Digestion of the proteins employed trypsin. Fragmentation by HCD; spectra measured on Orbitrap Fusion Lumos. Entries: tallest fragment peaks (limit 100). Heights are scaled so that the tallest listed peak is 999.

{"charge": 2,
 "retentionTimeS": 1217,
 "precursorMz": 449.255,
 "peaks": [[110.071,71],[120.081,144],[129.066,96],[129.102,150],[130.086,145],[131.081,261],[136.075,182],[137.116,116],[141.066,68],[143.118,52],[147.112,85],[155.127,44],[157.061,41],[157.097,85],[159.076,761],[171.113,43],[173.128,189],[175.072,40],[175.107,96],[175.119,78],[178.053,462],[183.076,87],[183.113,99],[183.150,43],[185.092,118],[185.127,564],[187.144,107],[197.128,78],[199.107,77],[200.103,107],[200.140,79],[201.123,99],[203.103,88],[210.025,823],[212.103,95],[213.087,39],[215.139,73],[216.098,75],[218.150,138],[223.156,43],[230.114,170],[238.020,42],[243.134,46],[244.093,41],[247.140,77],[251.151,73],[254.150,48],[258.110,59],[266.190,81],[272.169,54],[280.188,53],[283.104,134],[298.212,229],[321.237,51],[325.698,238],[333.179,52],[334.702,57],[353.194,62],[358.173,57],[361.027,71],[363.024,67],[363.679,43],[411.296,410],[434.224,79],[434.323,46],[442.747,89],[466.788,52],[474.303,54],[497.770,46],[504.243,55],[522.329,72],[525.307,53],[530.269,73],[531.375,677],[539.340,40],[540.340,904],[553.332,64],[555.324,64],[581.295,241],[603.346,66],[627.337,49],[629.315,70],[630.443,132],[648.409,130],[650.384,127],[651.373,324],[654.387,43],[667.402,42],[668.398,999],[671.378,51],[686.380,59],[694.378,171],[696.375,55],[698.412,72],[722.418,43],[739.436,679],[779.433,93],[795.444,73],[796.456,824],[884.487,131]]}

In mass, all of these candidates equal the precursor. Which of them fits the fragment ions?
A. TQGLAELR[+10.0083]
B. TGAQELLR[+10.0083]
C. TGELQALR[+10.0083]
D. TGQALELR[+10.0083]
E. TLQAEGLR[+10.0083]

Which one? B, TGAQELLR[+10.0083].

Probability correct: 99%
Fragment assignments: 129.066: GA internal | 131.081: a2 | 141.066: b2-H2O | 159.076: b2 | 185.127: y1 | 200.103: AQ internal | 212.103: b3-H2O | 215.139: EL-CO internal | 230.114: b3 | 243.134: EL internal | 258.110: QE internal | 298.212: y2 | 325.698: y5-H2O²⁺ | 334.702: y5²⁺ | 358.173: b4 | 411.296: y3 | 522.329: y4-H2O | 540.340: y4 | 650.384: y5-H2O | 651.373: y5-NH3 | 668.398: y5 | 739.436: y6 | 779.433: y7-NH3 | 796.456: y7